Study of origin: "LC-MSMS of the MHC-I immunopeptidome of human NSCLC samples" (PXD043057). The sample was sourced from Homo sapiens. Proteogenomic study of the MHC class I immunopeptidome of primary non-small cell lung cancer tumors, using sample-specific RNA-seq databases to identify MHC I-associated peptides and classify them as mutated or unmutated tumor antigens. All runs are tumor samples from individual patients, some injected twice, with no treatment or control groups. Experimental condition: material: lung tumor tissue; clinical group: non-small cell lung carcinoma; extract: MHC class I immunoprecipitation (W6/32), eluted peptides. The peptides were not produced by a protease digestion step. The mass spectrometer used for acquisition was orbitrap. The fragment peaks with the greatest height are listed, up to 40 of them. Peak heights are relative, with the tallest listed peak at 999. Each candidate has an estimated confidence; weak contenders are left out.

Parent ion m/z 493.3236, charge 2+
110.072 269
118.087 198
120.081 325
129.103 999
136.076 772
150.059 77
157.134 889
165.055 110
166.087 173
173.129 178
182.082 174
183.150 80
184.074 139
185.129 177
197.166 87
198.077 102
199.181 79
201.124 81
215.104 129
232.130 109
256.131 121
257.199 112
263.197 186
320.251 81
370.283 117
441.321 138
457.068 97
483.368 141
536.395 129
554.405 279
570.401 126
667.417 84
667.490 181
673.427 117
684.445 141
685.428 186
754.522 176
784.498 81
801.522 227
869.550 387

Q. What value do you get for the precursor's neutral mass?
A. First m/z − 1.00728, then × 2: 984.633 Da.

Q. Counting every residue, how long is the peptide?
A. Number of residues: 9.

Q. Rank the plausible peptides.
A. ALKKILSNV - confident

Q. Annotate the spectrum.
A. 118.087 = y(1), 157.134 = a(2), 185.129 = b(2), 215.104 = y(2)-NH3, 232.130 = y(2), 370.283 = internal LKK, 441.321 = b(4), 483.368 = internal LKKI, 536.395 = b(5)-H2O, 554.405 = b(5), 667.490 = b(6), 673.427 = y(6), 754.522 = b(7), 784.498 = y(7)-NH3, 801.522 = y(7)

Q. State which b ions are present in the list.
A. b2, b4, b5, b6 and b7.

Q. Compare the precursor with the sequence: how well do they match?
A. Expected m/z 493.3239; deviation -0.5 ppm.